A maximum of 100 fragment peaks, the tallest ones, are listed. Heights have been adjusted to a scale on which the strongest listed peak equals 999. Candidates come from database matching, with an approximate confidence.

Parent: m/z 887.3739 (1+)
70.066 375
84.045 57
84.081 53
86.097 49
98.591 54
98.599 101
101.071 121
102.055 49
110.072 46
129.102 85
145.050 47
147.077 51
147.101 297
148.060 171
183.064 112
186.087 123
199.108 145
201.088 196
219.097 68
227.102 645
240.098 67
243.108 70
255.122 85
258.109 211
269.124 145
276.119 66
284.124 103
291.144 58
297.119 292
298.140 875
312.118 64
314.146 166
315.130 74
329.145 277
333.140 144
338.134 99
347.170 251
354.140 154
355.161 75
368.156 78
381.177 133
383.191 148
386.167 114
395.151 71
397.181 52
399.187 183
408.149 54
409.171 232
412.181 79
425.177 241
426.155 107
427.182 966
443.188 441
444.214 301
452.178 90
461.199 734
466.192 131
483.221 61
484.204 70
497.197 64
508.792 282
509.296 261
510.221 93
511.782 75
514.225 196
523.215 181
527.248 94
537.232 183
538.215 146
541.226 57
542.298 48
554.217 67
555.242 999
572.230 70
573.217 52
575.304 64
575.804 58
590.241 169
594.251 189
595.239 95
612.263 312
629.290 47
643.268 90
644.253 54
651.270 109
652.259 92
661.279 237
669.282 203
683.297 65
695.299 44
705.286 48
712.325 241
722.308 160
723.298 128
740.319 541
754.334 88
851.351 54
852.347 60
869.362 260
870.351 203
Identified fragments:
148.060,y1+
219.097,y2+
276.119,y3+
333.140,y4+
461.199,y5+
590.241,y6+
661.279,y7+
227.102,b2+
298.140,b3+
427.182,b4+
555.242,b5+
612.263,b6+
669.282,b7+
740.319,b8+
201.088,y2-H2O+
258.109,y3-H2O+
315.130,y4-H2O+
443.188,y5-H2O+
572.230,y6-H2O+
573.217,y6-NH3+
643.268,y7-H2O+
644.253,y7-NH3+
409.171,b4-H2O+
537.232,b5-H2O+
538.215,b5-NH3+
594.251,b6-H2O+
595.239,b6-NH3+
651.270,b7-H2O+
652.259,b7-NH3+
722.308,b8-H2O+
723.298,b8-NH3+
199.108,a2+
399.187,a4+
527.248,a5+
712.325,a8+
869.362,parent-H2O+
870.351,parent-NH3+
186.087,internal QG
243.108,internal QGG
314.146,internal QGGA
329.145,internal AEQ
386.167,internal AEQG
70.066,Imm-P
84.045,Imm-E-H2O
101.071,Imm-Q
102.055,Imm-E
Possible identities:
* PEAEQGGAE	0.99
Modified residues: none | Formula: C35H54N10O17 | Monoisotopic mass: 886.3668 Da | Precursor error: -0.2 ppm | Bond coverage: 7 of 8 | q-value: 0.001 | Organism: Homo sapiens

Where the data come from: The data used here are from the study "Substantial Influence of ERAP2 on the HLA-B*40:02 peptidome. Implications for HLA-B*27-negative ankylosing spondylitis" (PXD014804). Taxonomy: Homo sapiens. Sample details: strain: HMy2.C1R transfected with HLA-B*40:02; material: B lymphoblastoid cells; extract: HLA class I-bound peptides (W6/32 immunoaffinity, acid elution). Digestion protocol: none (no protease). Fragmentation by HCD; spectra measured on Q Exactive.